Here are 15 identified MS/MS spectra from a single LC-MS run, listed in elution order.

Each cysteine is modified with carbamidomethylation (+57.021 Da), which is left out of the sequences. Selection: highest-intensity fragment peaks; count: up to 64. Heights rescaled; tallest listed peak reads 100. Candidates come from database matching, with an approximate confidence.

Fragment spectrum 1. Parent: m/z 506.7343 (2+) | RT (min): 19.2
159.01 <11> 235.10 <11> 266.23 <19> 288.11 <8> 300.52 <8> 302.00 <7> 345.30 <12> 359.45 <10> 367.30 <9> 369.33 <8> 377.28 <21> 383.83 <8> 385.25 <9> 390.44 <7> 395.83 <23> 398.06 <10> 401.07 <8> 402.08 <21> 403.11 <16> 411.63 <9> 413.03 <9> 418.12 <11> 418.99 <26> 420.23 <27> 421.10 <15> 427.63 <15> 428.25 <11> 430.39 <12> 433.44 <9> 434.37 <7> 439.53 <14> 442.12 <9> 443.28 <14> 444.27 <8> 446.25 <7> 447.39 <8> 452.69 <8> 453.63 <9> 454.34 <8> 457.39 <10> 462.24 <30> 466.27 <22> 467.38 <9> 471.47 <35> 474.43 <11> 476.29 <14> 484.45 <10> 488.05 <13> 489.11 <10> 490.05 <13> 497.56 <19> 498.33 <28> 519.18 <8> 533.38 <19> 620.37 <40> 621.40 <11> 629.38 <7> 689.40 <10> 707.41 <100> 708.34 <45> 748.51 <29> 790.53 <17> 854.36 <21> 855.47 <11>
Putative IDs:
1) ASM(+15.99)SSGVTEK [99%]
Ions assigned:
mz,ion
159.01,b2
288.11,b3-H2O
377.28,y3
462.24,b5-H2O
471.47,y9(2+)
476.29,y4
533.38,y5
620.37,y6
621.40,y6 isotope
689.40,y7-H2O
707.41,y7
708.34,y7 isotope
854.36,y8
855.47,y8 isotope

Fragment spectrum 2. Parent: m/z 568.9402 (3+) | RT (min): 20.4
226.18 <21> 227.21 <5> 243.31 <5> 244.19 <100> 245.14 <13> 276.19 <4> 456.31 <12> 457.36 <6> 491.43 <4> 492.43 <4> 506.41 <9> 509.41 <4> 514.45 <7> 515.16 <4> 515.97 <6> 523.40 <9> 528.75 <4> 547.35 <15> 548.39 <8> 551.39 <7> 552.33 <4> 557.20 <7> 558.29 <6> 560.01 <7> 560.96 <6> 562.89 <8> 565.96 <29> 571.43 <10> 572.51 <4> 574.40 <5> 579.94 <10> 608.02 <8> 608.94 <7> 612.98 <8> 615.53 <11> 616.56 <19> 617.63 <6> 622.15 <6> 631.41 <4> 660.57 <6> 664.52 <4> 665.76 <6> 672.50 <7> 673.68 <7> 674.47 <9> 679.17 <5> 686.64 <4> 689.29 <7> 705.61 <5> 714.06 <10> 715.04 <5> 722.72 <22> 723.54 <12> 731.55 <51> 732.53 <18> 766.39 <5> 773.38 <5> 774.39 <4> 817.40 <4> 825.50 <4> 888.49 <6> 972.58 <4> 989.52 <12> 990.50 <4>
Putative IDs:
1) DDNKTDKNNITSDPK [99%]
Ions assigned:
mz,ion
226.18,y2-H2O
244.19,y2
456.31,b4-NH3
523.40,b9(2+)
547.35,y5
574.40,b5
579.94,b10(2+)
689.29,b6
722.72,b13-H2O(2+) or b13-NH3(2+)
731.55,b13(2+)
817.40,b7
888.49,y8

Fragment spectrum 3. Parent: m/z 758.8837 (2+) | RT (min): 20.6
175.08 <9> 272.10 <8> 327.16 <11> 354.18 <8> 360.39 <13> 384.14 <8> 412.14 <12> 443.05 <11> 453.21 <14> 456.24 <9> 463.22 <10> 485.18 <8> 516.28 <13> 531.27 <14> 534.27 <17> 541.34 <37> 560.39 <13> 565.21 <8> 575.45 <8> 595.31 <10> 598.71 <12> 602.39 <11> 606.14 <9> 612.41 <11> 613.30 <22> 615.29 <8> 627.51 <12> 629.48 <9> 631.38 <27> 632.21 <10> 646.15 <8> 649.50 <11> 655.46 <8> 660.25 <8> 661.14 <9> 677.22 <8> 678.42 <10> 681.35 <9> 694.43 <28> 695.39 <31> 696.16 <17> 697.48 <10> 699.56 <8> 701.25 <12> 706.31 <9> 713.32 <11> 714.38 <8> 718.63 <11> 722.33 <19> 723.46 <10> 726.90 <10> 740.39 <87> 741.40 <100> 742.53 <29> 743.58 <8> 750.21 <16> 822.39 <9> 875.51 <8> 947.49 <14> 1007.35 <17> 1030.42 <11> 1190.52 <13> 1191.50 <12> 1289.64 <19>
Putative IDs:
1) KVVDQEQDNQSVK [90%]
Ions assigned:
mz,ion
327.16,b3
575.45,y5
681.35,b6-H2O
699.56,b6
750.21,prec-H2O(2+)
947.49,y8
1190.52,y10
1191.50,y10 isotope
1289.64,y11

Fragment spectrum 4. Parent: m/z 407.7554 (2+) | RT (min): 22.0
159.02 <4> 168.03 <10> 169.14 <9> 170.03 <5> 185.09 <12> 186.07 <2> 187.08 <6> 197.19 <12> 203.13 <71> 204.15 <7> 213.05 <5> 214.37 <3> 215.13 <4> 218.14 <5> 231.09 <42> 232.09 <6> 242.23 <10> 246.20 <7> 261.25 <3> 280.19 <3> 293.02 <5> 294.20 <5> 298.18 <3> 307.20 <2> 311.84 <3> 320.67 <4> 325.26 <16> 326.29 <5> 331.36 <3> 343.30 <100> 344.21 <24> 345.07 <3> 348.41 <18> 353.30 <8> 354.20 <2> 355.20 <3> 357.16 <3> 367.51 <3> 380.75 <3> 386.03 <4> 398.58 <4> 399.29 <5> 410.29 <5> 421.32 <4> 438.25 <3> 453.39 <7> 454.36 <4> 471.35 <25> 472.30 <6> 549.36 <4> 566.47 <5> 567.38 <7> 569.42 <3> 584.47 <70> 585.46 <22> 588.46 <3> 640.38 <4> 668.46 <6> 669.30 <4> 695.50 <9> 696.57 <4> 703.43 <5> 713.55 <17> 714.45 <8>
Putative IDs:
1) TELKPVK [99%]
Ions assigned:
mz,ion
203.13,a2
213.05,b2-H2O
231.09,b2
246.20,y2
325.26,y3-H2O
343.30,y3
344.21,b3
348.41,y6-H2O(2+)
471.35,y4
569.42,b5
584.47,y5
585.46,y5 isotope
668.46,b6
669.30,b6 isotope
695.50,y6-H2O
713.55,y6
714.45,y6 isotope

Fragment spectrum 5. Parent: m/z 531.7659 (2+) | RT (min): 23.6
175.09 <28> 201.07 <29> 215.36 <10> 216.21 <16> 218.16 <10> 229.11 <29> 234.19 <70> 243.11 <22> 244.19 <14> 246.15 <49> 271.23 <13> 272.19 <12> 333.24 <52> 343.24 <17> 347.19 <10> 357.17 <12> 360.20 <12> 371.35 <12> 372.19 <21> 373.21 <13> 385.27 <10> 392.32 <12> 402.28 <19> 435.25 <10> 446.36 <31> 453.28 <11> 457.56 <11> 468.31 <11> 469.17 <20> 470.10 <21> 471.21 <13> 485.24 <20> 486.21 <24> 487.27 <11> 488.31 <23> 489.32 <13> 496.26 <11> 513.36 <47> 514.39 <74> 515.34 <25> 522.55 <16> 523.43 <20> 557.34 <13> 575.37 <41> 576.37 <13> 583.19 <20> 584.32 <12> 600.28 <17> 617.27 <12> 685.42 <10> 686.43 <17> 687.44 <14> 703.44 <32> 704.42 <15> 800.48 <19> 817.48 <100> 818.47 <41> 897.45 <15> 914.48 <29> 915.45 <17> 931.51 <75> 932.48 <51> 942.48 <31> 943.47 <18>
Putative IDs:
1) MNNQEIVSK [99%]
Ions assigned:
mz,ion
216.21,y2-H2O
218.16,a2
229.11,b2-NH3
234.19,y2
246.15,b2
333.24,y3
343.24,b3-NH3 or y6-H2O(2+)
360.20,b3
446.36,y4
488.31,b4
557.34,y5-H2O
575.37,y5
576.37,y5 isotope
600.28,b5-NH3
617.27,b5
685.42,y6-H2O
686.43,y6-NH3
703.44,y6
704.42,y6 isotope
800.48,y7-NH3
817.48,y7
818.47,y7 isotope
914.48,y8-NH3
915.45,y8-NH3 isotope
931.51,y8
932.48,y8 isotope

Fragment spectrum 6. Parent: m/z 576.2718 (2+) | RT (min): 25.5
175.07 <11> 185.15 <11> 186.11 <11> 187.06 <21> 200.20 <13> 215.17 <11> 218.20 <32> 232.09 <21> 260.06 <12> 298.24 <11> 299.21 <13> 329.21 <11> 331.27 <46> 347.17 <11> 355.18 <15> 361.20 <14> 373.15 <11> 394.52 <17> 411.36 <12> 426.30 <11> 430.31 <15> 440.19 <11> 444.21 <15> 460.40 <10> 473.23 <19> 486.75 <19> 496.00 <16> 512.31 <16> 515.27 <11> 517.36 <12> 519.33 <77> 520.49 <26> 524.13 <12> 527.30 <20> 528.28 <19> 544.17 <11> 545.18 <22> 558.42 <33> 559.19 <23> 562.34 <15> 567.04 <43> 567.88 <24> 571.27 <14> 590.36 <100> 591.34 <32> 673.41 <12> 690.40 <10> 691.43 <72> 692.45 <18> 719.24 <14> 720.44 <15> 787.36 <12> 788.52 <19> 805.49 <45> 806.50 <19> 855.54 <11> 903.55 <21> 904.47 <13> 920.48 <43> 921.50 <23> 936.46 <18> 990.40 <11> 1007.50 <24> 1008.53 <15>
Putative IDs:
1) SGSDNTAGMLAK [99%]
Ions assigned:
mz,ion
200.20,y2-H2O
218.20,y2
232.09,b3
329.21,b4-H2O
331.27,y3
347.17,b4
444.21,b5-NH3
519.33,y5
520.49,y5 isotope
544.17,b6-H2O
545.18,b6-NH3
562.34,b6
567.04,prec-H2O(2+)
590.36,y6
591.34,y6 isotope
690.40,b8
691.43,y7
692.45,y7 isotope
805.49,y8
806.50,y8 isotope
920.48,y9
921.50,y9 isotope
1007.50,y10
1008.53,y10 isotope

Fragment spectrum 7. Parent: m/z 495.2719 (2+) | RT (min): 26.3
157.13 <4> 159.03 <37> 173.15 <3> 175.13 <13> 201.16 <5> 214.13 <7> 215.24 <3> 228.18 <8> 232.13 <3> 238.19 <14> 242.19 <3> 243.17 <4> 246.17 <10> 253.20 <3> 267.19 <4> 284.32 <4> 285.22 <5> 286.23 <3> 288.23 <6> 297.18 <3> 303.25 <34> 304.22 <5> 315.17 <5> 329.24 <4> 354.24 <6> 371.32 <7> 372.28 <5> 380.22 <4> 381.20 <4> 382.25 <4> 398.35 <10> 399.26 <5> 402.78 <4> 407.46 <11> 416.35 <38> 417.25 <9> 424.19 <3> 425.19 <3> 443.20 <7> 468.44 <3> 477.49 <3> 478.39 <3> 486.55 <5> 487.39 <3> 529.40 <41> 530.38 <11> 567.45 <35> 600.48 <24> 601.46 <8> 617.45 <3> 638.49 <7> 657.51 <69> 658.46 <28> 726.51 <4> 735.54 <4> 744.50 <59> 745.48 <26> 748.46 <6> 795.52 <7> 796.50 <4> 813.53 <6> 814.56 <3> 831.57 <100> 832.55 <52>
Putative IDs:
1) SASSGALIGAR [99%]
Ions assigned:
mz,ion
157.13,y1-H2O
159.03,b2
175.13,y1
228.18,b3-H2O or y2-H2O
246.17,b3 or y2
285.22,y3-H2O
303.25,y3
315.17,b4-H2O
398.35,y4-H2O
407.46,y9-H2O(2+)
416.35,y4
417.25,y4 isotope
529.40,y5
530.38,y5 isotope
600.48,y6
601.46,y6 isotope
657.51,y7
658.46,y7 isotope
744.50,y8
745.48,y8 isotope
813.53,y9-H2O
831.57,y9
832.55,y9 isotope

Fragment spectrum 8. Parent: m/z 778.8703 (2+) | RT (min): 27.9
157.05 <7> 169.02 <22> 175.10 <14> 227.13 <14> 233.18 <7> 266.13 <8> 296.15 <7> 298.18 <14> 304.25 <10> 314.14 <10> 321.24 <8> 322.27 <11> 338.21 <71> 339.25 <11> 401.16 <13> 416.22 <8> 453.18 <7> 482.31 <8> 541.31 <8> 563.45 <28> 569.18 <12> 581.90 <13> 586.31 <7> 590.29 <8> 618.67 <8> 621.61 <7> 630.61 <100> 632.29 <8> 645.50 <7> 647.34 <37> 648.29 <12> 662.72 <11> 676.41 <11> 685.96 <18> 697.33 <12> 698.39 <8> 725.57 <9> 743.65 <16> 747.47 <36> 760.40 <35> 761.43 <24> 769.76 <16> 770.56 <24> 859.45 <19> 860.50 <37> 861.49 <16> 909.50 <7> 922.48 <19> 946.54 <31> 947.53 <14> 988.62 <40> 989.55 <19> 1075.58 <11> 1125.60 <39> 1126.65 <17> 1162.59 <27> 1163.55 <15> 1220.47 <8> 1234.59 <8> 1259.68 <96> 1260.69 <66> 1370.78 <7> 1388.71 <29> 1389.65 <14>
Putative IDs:
1) APEPSESVLGHDYR [99%]
Ions assigned:
mz,ion
157.05,y1-H2O
169.02,b2
175.10,y1
298.18,b3
321.24,y2-NH3
338.21,y2
453.18,y3
482.31,b5
581.90,y10(2+)
590.29,y4
630.61,y11(2+)
647.34,y5
648.29,y5 isotope
685.96,y12-H2O(2+)
743.65,y13(2+)
760.40,y6
769.76,prec-H2O(2+)
859.45,y7
946.54,y8
947.53,y8 isotope
1075.58,y9
1162.59,y10
1163.55,y10 isotope
1259.68,y11
1260.69,y11 isotope
1370.78,y12-H2O
1388.71,y12
1389.65,y12 isotope

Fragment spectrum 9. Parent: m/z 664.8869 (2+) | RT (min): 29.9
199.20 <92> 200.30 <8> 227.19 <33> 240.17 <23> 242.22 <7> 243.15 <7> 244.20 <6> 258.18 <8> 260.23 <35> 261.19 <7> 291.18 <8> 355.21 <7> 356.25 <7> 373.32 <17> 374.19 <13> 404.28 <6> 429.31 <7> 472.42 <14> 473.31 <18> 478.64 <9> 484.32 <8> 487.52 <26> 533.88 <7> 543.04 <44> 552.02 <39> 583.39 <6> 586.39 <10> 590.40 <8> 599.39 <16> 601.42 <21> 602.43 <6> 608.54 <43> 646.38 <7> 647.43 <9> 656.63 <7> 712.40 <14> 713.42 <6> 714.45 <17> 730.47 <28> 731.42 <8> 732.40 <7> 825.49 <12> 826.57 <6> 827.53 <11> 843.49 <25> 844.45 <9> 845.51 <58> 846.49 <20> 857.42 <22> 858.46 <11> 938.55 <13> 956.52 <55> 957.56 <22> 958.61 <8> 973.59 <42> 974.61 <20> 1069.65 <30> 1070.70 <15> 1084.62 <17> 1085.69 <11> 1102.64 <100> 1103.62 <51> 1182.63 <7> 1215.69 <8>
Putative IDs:
1) LIEKDEEVLLK [99%]
Ions assigned:
mz,ion
199.20,a2
227.19,b2
242.22,y2-H2O
243.15,y2-NH3
260.23,y2
355.21,y3-H2O
373.32,y3
429.31,b7(2+)
472.42,y4
484.32,b4
487.52,y8(2+)
552.02,y9(2+)
583.39,y5-H2O
599.39,b5
601.42,y5
602.43,y5 isotope
608.54,y10(2+)
712.40,y6-H2O
730.47,y6
731.42,y6 isotope
827.53,y7-H2O
845.51,y7
846.49,y7 isotope
857.42,b7
858.46,b7 isotope
938.55,b8-H2O
956.52,b8
957.56,b8 isotope
973.59,y8
974.61,y8 isotope
1069.65,b9
1070.70,b9 isotope
1084.62,y9-H2O
1085.69,y9-H2O isotope
1102.64,y9
1103.62,y9 isotope
1182.63,b10
1215.69,y10

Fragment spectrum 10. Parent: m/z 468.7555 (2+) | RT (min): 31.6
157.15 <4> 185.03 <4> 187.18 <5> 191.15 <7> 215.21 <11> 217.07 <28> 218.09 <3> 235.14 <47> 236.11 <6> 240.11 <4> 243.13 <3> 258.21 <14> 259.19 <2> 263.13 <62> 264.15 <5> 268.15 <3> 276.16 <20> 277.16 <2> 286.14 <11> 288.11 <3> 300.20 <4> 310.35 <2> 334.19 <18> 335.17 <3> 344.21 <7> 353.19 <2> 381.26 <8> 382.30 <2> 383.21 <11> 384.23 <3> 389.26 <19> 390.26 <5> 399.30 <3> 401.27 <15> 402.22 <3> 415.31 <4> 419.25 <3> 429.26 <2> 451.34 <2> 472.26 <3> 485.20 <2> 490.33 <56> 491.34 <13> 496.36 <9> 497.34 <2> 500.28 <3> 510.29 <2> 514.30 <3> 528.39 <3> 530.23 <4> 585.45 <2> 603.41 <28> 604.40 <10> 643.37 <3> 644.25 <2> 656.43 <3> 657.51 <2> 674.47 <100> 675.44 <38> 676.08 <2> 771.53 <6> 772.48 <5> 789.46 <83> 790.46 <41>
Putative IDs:
1) FDAITLEK [99%]
Ions assigned:
mz,ion
235.14,a2
258.21,y2-H2O
263.13,b2
276.16,y2
334.19,b3
389.26,y3
390.26,y3 isotope
419.25,a4
429.26,b4-H2O
472.26,y4-H2O
490.33,y4
491.34,y4 isotope
530.23,b5-H2O
585.45,y5-H2O
603.41,y5
604.40,y5 isotope
643.37,b6-H2O
656.43,y6-H2O
674.47,y6
675.44,y6 isotope
771.53,y7-H2O
789.46,y7

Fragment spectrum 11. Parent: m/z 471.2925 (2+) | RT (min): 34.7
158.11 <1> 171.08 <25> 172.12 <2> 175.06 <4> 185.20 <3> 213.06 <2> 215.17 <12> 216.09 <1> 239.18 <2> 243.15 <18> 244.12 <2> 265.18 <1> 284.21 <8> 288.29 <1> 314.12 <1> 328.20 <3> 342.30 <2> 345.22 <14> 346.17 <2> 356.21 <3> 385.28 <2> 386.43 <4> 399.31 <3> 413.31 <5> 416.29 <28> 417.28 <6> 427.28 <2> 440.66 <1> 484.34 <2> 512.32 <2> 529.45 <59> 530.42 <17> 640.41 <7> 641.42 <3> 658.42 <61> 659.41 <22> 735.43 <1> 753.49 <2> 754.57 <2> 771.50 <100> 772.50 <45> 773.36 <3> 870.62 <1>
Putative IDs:
1) AVLELAGIR [99%]
Ions assigned:
mz,ion
171.08,b2
175.06,y1
284.21,b3
328.20,y3-NH3
345.22,y3
386.43,y7(2+)
399.31,y4-NH3
413.31,b4
416.29,y4
417.28,y4 isotope
512.32,y5-NH3
529.45,y5
530.42,y5 isotope
640.41,y6-H2O
658.42,y6
659.41,y6 isotope
753.49,y7-H2O
754.57,y7-NH3
771.50,y7
772.50,y7 isotope

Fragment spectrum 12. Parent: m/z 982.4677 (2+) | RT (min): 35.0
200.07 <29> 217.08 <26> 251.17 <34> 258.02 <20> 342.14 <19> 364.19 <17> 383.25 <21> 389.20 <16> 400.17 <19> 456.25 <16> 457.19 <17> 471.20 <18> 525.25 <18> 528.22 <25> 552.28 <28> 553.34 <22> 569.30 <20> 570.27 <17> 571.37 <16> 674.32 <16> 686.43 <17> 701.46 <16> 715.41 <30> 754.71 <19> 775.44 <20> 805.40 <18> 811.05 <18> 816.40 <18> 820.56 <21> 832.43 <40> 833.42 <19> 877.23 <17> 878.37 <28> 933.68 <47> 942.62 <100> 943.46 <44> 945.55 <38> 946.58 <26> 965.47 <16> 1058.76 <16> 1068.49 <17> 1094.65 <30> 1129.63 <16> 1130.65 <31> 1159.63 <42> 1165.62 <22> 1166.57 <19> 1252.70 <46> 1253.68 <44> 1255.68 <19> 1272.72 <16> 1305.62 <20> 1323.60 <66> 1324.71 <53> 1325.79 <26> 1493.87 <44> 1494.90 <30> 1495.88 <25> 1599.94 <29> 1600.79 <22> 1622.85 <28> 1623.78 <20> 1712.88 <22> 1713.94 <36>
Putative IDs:
1) AAAQEGIASASEYYYELK [99%]
Ions assigned:
mz,ion
342.14,b4
389.20,y3
471.20,b5
528.22,b6
552.28,y4
715.41,y5
878.37,y6
1068.49,b12-H2O
1094.65,y8
1165.62,y9
1166.57,y9 isotope
1252.70,y10
1253.68,y10 isotope
1305.62,y11-H2O
1323.60,y11
1324.71,y11 isotope
1493.87,y13
1494.90,y13 isotope
1622.85,y14
1623.78,y14 isotope

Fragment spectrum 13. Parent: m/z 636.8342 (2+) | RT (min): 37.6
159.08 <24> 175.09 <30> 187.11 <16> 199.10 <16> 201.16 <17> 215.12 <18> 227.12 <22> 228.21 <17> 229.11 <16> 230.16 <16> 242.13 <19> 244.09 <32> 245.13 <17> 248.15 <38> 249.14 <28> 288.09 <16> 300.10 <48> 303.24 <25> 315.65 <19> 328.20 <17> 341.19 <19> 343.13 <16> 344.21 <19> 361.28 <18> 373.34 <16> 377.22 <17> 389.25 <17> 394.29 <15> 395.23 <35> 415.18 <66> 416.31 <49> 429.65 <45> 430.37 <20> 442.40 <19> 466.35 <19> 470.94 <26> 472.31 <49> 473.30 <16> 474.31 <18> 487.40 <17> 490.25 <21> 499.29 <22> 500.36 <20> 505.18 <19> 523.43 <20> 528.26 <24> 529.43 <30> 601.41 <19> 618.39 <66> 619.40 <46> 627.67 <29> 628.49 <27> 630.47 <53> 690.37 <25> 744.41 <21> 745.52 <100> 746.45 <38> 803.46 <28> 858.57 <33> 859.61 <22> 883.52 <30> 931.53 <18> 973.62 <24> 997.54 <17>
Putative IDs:
1) (-17.03)-QGMDLDTILKR [99%]
Ions assigned:
mz,ion
175.09,y1
300.10,b3
303.24,y2
373.34,y6(2+)
415.18,b4
487.40,y8(2+)
528.26,b5
529.43,y4
630.47,y5
744.41,b7
745.52,y6
746.45,y6 isotope
858.57,y7
859.61,y7 isotope
973.62,y8

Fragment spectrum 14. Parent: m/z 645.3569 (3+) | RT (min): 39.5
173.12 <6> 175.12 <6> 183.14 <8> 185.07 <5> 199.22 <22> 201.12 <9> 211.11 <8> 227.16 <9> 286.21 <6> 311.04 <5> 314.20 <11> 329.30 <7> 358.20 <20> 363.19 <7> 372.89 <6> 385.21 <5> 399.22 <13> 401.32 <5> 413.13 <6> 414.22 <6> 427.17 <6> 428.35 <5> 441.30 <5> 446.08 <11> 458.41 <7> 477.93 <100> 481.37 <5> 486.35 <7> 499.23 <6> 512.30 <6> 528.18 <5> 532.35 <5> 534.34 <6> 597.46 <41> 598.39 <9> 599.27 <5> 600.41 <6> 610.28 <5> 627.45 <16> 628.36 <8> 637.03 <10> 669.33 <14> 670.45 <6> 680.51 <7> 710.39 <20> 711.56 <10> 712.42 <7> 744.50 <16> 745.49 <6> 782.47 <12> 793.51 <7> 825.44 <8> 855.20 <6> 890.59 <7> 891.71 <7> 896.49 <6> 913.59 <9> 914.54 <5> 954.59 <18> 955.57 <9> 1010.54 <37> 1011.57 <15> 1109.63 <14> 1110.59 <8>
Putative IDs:
1) LITAIAELVNADPTLHDK [99%]
Ions assigned:
mz,ion
199.22,a2
227.16,b2
399.22,y3 or b4
710.39,y6
711.56,y6 isotope
896.49,y8
1010.54,y9
1011.57,y9 isotope
1109.63,b11 or y10

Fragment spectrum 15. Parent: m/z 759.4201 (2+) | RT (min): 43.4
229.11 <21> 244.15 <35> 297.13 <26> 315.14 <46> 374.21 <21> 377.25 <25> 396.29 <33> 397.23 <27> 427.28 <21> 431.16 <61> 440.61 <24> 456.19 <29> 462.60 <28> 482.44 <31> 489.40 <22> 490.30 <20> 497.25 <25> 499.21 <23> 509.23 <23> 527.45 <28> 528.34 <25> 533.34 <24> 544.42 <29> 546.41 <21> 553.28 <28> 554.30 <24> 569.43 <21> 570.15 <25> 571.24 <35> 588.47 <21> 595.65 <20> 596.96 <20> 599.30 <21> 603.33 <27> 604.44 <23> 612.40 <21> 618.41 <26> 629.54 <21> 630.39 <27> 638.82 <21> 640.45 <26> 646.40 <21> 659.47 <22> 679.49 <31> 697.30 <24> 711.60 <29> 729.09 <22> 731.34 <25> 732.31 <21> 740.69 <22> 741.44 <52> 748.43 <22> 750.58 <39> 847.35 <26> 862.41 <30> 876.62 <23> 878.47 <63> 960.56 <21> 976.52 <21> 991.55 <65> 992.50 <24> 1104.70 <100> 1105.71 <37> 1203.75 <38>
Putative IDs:
1) ENAVLIFQLIDSR [99%]
Ions assigned:
mz,ion
244.15,b2
297.13,b3-H2O
315.14,b3
377.25,y3
396.29,b4-H2O
490.30,y4
509.23,b5-H2O
527.45,b5
603.33,y5
612.40,a6
640.45,b6
731.34,y6
750.58,prec-H2O(2+)
878.47,y7
991.55,y8
992.50,y8 isotope
1104.70,y9
1105.71,y9 isotope
1203.75,y10

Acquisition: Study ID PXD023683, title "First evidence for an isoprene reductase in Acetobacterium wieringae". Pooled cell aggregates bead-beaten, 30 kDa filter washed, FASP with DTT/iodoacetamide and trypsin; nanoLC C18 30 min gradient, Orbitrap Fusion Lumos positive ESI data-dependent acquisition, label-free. Sample details: organism: enrichment culture (Acetobacterium wieringae and Comamonas sp.); material: cells; medium: H2/bicarbonate minimal medium; treatment: isoprene; time: 10 days. Protease used: trypsin. Instrument: Orbitrap Fusion Lumos; fragmentation: HCD. Fragments were measured at unit resolution, so match them within 0.5 m/z.